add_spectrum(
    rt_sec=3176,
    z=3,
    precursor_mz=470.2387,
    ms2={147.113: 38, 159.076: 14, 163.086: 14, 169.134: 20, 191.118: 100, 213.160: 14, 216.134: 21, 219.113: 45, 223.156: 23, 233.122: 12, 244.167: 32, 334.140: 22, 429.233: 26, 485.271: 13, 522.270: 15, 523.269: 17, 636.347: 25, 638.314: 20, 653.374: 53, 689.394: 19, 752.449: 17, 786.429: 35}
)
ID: FAFADAPNHYKK
P(correct): 90%
Alternatives: none found
PTMs: none
Theoretical neutral mass: 1407.6935 Da
Precursor error: +0.5 ppm
Matched intensity: 47%
Cleavages seen: 5 of 11
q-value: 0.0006
Source protein: TBC1 domain family member 22A (Tbc1d22a, Q8R5A6)
Protein positions: 505-516
Taxon: Mus musculus
Precursor neutral mass: 1407.694 Da
Fragment matches: 147.113: y1, 786.429: y6, 429.233: y7^2, 522.270: y9^2, 219.113: b2, 191.118: a2, 334.140: internal FAD

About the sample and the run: The sample derives from Mus musculus. The proteins underwent trypsin digestion. Run on Orbitrap Exploris 480, fragmented with HCD.